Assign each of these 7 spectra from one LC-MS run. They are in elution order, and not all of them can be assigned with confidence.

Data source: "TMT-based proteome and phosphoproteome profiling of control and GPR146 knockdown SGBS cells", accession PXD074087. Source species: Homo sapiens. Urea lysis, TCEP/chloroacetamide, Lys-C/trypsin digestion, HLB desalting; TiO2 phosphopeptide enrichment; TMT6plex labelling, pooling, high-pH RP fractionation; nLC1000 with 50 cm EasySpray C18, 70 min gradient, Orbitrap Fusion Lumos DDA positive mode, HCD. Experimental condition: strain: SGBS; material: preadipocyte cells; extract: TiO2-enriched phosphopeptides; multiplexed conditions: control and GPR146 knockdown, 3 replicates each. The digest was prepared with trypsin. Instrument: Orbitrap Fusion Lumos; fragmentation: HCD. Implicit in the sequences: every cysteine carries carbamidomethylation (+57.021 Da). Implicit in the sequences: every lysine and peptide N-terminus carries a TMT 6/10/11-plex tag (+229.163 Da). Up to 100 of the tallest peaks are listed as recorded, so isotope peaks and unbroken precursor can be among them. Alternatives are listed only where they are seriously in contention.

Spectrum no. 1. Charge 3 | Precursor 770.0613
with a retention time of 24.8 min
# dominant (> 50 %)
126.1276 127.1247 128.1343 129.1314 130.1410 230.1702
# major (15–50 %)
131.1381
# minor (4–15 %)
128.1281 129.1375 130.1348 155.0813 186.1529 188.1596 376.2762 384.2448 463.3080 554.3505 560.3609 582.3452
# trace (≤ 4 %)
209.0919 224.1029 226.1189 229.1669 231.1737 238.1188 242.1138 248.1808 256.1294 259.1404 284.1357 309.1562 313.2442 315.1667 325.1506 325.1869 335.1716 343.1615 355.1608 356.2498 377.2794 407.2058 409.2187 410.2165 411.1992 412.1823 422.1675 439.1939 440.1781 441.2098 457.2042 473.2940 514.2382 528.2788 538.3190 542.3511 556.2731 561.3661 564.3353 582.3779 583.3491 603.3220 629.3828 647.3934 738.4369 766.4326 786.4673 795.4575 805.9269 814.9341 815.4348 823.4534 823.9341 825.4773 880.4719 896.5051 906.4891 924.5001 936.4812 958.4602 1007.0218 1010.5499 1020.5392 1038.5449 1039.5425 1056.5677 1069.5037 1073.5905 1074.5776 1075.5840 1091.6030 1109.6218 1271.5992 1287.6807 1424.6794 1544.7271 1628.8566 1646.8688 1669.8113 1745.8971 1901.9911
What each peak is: 126.1276 [tag reporter]; 127.1247 [tag reporter]; 128.1281 [tag reporter]; 128.1343 [tag reporter]; 129.1314 [tag reporter]; 129.1375 [tag reporter]; 130.1348 [tag reporter]; 130.1410 [tag reporter]; 131.1381 [tag reporter]; 224.1029 [internal PSG-H2O]; 230.1702 [cleaved tag]; 231.1737 [cleaved tag isotope]; 238.1188 [internal GPT-H2O]; 242.1138 [internal PSG]; 256.1294 [internal GPT]; 315.1667 [internal TNV]; 343.1615 [internal TPSG]; 356.2498 [a2+]; 376.2762 [y1+]; 377.2794 [y1+ isotope]; 384.2448 [b2+]; 457.2042 [internal PSGTN]; 463.3080 [y2+]; 542.3511 [y3-H2O+]; 554.3505 [a4+]; 556.2731 [internal PSGTNV]; 560.3609 [y3+]; 561.3661 [y3+ isotope]; 564.3353 [b4-H2O+]; 582.3452 [b4+]; 583.3491 [b4+ isotope]; 629.3828 [y4-H2O+]; 647.3934 [y4+]; 738.4369 [a6+]; 766.4326 [b6+]; 786.4673 [y5-NH3+]; 795.4575 [a7+]; 814.9341 [y15-H3PO4++]; 815.4348 [y15-H3PO4++ isotope]; 823.4534 [b7+]; 896.5051 [a8+]; 906.4891 [b8-H2O+]; 924.5001 [b8+]; 1010.5499 [a9+]; 1020.5392 [b9-H2O+]; 1038.5449 [b9+]; 1039.5425 [b9+ isotope]; 1073.5905 [y9-H3PO4+]; 1628.8566 [y15-H3PO4+]
Peptide call: PGPTPSGTNVGS(+79.97)SGRSPSK - 0.50; else PGPTPSGTNVGSS(+79.97)GRSPSK - 0.35; else PGPTPSGTNVGSSGRS(+79.97)PSK - 0.10; else PGPTPSGT(+79.97)NVGSSGRSPSK - 0.05
Observed mass: 2307.162 Da

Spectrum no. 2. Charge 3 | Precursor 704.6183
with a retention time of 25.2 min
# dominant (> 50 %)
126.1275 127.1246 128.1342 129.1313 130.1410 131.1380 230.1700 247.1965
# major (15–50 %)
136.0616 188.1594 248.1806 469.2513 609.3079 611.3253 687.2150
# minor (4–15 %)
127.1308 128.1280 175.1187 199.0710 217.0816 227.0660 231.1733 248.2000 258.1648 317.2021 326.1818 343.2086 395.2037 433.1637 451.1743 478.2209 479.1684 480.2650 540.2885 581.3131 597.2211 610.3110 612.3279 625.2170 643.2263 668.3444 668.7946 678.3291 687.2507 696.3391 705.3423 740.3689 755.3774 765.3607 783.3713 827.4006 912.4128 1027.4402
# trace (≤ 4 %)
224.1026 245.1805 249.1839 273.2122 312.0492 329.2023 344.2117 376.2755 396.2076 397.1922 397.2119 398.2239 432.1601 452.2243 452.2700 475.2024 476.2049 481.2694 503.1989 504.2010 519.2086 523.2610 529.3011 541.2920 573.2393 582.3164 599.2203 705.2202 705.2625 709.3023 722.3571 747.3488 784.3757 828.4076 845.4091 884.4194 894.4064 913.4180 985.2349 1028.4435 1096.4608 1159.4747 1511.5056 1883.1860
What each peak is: 126.1275 [tag reporter]; 127.1246 [tag reporter]; 127.1308 [tag reporter]; 128.1280 [tag reporter]; 128.1342 [tag reporter]; 129.1313 [tag reporter]; 130.1410 [tag reporter]; 131.1380 [tag reporter]; 175.1187 [y1+]; 230.1700 [cleaved tag]; 231.1733 [cleaved tag isotope]; 317.2021 [b1+]; 326.1818 [y3-NH3+]; 343.2086 [y3+]; 344.2117 [y3+ isotope]; 452.2700 [a2+]; 469.2513 [y5-H3PO4+]; 480.2650 [b2+]; 481.2694 [b2+ isotope]; 540.2885 [y6-H3PO4+]; 541.2920 [y6-H3PO4+ isotope]; 581.3131 [a3+]; 582.3164 [a3+ isotope]; 599.2203 [y16+++]; 609.3079 [b3+]; 610.3110 [b3+ isotope]; 611.3253 [y7-H3PO4+]; 612.3279 [y7-H3PO4+ isotope]; 668.3444 [a4+]; 678.3291 [b4-H2O+]; 696.3391 [b4+]; 709.3023 [y7+]; 740.3689 [y8-H3PO4+]; 755.3774 [a5+]; 765.3607 [b5-H2O+]; 783.3713 [b5+]; 784.3757 [b5+ isotope]; 827.4006 [y9-H3PO4+]; 828.4076 [y9-H3PO4+ isotope]; 884.4194 [a6+]; 894.4064 [b6-H2O+]; 912.4128 [b6+]; 913.4180 [b6+ isotope]; 1027.4402 [b7+]; 1028.4435 [b7+ isotope]
Peptide call: SYESSEDCSEAAGS(+79.97)PAR - 0.99
PTMs: phosphorylation on S14
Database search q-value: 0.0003
Observed mass: 2110.833 Da

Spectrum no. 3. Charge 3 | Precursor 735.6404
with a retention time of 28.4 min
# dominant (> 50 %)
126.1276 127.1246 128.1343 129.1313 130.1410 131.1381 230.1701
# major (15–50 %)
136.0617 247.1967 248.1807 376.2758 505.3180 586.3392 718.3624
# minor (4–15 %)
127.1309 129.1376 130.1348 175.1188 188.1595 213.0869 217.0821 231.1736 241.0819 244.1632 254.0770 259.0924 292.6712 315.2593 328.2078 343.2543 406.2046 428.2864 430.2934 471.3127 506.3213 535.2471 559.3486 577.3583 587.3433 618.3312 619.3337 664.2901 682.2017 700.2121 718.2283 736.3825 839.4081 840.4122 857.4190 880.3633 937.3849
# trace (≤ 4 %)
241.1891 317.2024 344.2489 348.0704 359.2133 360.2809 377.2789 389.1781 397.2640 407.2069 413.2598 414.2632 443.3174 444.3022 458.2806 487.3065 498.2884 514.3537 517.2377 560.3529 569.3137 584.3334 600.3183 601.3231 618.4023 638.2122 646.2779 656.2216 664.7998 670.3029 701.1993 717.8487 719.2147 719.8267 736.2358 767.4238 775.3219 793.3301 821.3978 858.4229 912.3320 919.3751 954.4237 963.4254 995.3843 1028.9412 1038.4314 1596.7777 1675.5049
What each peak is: 126.1276 [tag reporter]; 127.1246 [tag reporter]; 127.1309 [tag reporter]; 128.1343 [tag reporter]; 129.1313 [tag reporter]; 129.1376 [tag reporter]; 130.1348 [tag reporter]; 130.1410 [tag reporter]; 131.1381 [tag reporter]; 175.1188 [y1+]; 230.1701 [cleaved tag]; 231.1736 [cleaved tag isotope]; 315.2593 [a1+]; 343.2543 [b1+]; 389.1781 [y4-NH3+]; 406.2046 [y4+]; 407.2069 [y4+ isotope]; 443.3174 [a2+]; 471.3127 [b2+]; 517.2377 [y5-H2O+]; 535.2471 [y5+]; 569.3137 [b3-NH3+]; 586.3392 [b3+]; 587.3433 [b3+ isotope]; 646.2779 [y6-H2O+]; 664.2901 [y6+]; 775.3219 [y7-H2O+]; 793.3301 [y7+]; 857.4190 [b6-H3PO4+]; 858.4229 [b6-H3PO4+ isotope]; 880.3633 [y8+]; 919.3751 [y9-H2O+]; 937.3849 [y9+]; 1038.4314 [y10+]
Peptide call: LQDSS(+79.97)DPDTGSEEEGSSR - 0.65; else LQDS(+79.97)SDPDTGSEEEGSSR - 0.30
Observed mass: 2203.899 Da

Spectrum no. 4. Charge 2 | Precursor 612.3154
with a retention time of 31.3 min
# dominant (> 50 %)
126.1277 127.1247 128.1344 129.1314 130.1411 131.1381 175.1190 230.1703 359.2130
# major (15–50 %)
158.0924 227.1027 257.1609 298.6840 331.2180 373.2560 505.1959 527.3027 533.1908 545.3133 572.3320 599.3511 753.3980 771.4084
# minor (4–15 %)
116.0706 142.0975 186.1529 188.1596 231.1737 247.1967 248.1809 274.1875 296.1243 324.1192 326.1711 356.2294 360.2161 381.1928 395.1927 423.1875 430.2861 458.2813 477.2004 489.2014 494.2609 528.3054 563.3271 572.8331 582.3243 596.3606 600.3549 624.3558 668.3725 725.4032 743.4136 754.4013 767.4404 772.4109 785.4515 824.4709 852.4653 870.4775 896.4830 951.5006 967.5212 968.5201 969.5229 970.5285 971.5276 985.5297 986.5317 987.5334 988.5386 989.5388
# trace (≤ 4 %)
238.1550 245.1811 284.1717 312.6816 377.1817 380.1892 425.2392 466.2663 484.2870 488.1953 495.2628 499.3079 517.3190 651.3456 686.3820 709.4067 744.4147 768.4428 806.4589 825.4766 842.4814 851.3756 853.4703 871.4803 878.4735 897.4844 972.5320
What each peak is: 126.1277 [tag reporter]; 127.1247 [tag reporter]; 128.1344 [tag reporter]; 129.1314 [tag reporter]; 130.1411 [tag reporter]; 131.1381 [tag reporter]; 158.0924 [y1-NH3+]; 175.1190 [y1+]; 227.1027 [internal PE]; 230.1703 [cleaved tag]; 231.1737 [cleaved tag isotope]; 257.1609 [y2-NH3+]; 274.1875 [y2+]; 326.1711 [internal PEV]; 331.2180 [a1+]; 356.2294 [y3-NH3+]; 359.2130 [b1+]; 360.2161 [b1+ isotope]; 373.2560 [y3+]; 425.2392 [internal PEVV]; 430.2861 [a2+]; 458.2813 [b2+]; 484.2870 [y4-H2O+]; 527.3027 [b3-H3PO4+]; 528.3054 [b3-H3PO4+ isotope]; 563.3271 [parent-H3PO4++]; 582.3243 [y5-NH3+]; 599.3511 [y5+]; 600.3549 [y5+ isotope]; 624.3558 [b4-H3PO4+]; 668.3725 [y6-H3PO4+]; 753.3980 [b5-H3PO4+]; 754.4013 [b5-H3PO4+ isotope]; 767.4404 [y7-H3PO4+]; 768.4428 [y7-H3PO4+ isotope]; 851.3756 [b5+]; 852.4653 [b6-H3PO4+]; 853.4703 [b6-H3PO4+ isotope]
Peptide call: EVS(+79.97)PEVVR - 0.99
PTMs: phosphorylation on S3
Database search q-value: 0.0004
Observed mass: 1222.616 Da

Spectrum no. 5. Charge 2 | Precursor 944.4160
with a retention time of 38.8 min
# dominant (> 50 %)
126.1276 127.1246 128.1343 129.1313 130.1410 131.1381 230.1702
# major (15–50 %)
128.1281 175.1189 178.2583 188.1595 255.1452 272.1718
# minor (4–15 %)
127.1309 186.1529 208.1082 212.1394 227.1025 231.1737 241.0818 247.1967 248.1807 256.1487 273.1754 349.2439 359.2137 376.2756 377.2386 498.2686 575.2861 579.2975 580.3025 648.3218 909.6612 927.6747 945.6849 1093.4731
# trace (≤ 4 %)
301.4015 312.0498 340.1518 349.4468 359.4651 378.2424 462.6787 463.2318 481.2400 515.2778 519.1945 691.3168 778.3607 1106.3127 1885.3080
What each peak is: 126.1276 [tag reporter]; 127.1246 [tag reporter]; 127.1309 [tag reporter]; 128.1281 [tag reporter]; 128.1343 [tag reporter]; 129.1313 [tag reporter]; 130.1410 [tag reporter]; 131.1381 [tag reporter]; 175.1189 [y1+]; 230.1702 [cleaved tag]; 231.1737 [cleaved tag isotope]; 255.1452 [y2-NH3+]; 256.1487 [y2-NH3+ isotope]; 272.1718 [y2+]; 273.1754 [y2+ isotope]; 349.2439 [a1+]; 377.2386 [b1+]; 378.2424 [b1+ isotope]; 481.2400 [y4-NH3+]; 498.2686 [y4+]; 579.2975 [b3+]; 648.3218 [b4-H3PO4+]
Peptide call: FSDS(+79.97)EGEETVPEPR - 0.50; else FSDSEGEET(+79.97)VPEPR - 0.40
Observed mass: 1886.817 Da

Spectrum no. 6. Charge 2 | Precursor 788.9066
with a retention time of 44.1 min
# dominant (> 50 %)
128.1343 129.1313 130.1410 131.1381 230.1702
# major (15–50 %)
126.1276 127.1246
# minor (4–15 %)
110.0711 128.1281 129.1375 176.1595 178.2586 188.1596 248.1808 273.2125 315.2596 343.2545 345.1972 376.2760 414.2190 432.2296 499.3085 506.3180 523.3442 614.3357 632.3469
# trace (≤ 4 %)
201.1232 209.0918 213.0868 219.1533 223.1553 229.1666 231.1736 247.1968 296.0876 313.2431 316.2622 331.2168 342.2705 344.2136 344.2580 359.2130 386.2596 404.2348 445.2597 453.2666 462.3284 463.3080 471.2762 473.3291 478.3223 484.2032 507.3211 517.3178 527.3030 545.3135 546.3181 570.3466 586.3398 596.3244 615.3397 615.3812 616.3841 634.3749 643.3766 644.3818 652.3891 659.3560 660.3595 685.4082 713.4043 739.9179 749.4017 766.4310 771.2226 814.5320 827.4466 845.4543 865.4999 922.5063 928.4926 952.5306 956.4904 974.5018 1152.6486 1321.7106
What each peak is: 126.1276 [tag reporter]; 127.1246 [tag reporter]; 128.1281 [tag reporter]; 128.1343 [tag reporter]; 129.1313 [tag reporter]; 129.1375 [tag reporter]; 130.1410 [tag reporter]; 131.1381 [tag reporter]; 230.1702 [cleaved tag]; 231.1736 [cleaved tag isotope]; 345.1972 [b1+]; 376.2760 [y1+]; 404.2348 [a2+]; 414.2190 [b2-H2O+]; 432.2296 [b2+]; 506.3180 [y2-NH3+]; 507.3211 [y2-NH3+ isotope]; 517.3178 [a3+]; 523.3442 [y2+]; 527.3030 [b3-H2O+]; 545.3135 [b3+]; 546.3181 [b3+ isotope]; 614.3357 [b4-H3PO4+]; 615.3397 [b4-H3PO4+ isotope]; 634.3749 [y3-H2O+]; 652.3891 [y3+]; 713.4043 [b5-H3PO4+]; 739.9179 [parent-H3PO4++]; 749.4017 [y4-NH3+]; 766.4310 [y4+]; 827.4466 [b6-H3PO4+]; 865.4999 [y5+]; 956.4904 [b7-H3PO4+]
Peptide call: DSLS(+79.97)VNEFK - 0.55; else DS(+79.97)LSVNEFK - 0.45
Observed mass: 1575.799 Da

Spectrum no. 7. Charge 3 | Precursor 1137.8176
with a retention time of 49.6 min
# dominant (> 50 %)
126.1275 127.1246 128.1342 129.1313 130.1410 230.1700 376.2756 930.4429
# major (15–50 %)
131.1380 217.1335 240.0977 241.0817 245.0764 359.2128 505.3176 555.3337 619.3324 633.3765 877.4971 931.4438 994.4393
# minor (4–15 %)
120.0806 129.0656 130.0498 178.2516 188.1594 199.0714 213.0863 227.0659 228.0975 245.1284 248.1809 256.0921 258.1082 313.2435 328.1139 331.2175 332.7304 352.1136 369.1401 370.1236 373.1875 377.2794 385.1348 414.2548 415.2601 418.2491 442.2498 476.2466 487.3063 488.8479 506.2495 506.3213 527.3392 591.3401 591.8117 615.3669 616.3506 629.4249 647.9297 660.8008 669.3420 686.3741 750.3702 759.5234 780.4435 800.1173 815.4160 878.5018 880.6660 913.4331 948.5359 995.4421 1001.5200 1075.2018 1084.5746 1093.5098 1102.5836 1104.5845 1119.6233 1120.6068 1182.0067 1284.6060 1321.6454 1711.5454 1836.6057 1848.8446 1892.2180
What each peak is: 120.0806 [imm(F)]; 126.1275 [tag reporter]; 127.1246 [tag reporter]; 128.1342 [tag reporter]; 129.1313 [tag reporter]; 130.1410 [tag reporter]; 131.1380 [tag reporter]; 230.1700 [cleaved tag]; 331.2175 [a1+]; 359.2128 [b1+]; 373.1875 [internal PFQ]; 376.2756 [y1+]; 377.2794 [y1+ isotope]; 442.2498 [b2-CH4SO+]; 487.3063 [y2-H2O+]; 505.3176 [y2+]; 506.2495 [b2+]; 506.3213 [y2+ isotope]; 555.3337 [b3-CH4SO+]; 591.3401 [a3+]; 615.3669 [y3-H2O+]; 616.3506 [y3-NH3+]; 619.3324 [b3+]; 633.3765 [y3+]; 686.3741 [b4-CH4SO+]; 750.3702 [b4+]; 780.4435 [y4+]; 815.4160 [b5-CH4SO+]; 877.4971 [y5+]; 878.5018 [y5+ isotope]; 930.4429 [b6-CH4SO+]; 931.4438 [b6-CH4SO+ isotope]; 948.5359 [y6+]; 994.4393 [b6+]; 995.4421 [b6+ isotope]; 1093.5098 [b7+]; 1321.6454 [y9+]
Peptide call: EM(+15.99)LMEDVGS(+79.97)EEEQEEEDEAPFQEK - 0.99
PTMs: oxidation on M2 and phosphorylation on S9
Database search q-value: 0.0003
Observed mass: 3410.431 Da